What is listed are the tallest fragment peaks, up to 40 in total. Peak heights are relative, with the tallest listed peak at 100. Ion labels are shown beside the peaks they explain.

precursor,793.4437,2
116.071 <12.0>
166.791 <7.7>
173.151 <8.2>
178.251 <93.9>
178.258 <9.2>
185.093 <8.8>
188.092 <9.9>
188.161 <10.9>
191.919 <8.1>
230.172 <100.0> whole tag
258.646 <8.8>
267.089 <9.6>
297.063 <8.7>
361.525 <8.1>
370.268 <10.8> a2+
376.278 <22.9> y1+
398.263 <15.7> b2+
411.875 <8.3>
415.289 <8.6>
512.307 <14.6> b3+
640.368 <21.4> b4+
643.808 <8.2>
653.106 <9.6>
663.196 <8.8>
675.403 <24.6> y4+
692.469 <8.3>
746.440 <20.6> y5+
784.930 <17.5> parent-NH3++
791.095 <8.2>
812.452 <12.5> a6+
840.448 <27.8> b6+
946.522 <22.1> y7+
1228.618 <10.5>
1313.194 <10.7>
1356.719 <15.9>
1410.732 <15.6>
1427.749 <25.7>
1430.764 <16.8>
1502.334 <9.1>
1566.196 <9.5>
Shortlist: {"[TMT6plex]-PANQAEAGNQK[TMT6plex]": "firm"}
Formula: C61[13C]8H114N18[15N]2O22
Theoretical neutral mass: 1584.8626 Da
Cleavages seen: 6 of 10
Organism: Desulfitobacterium hafniense

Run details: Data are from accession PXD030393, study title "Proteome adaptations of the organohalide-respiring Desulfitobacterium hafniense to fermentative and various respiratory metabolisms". Sample from Desulfitobacterium hafniense DCB-2. Conditions of this sample: strain: DCB-2; material: cells; extract: OFF-Gel peptide fraction; fraction: 07. For digestion, trypsin was used. Fragment spectra were generated by HCD and measured on Orbitrap Fusion Lumos.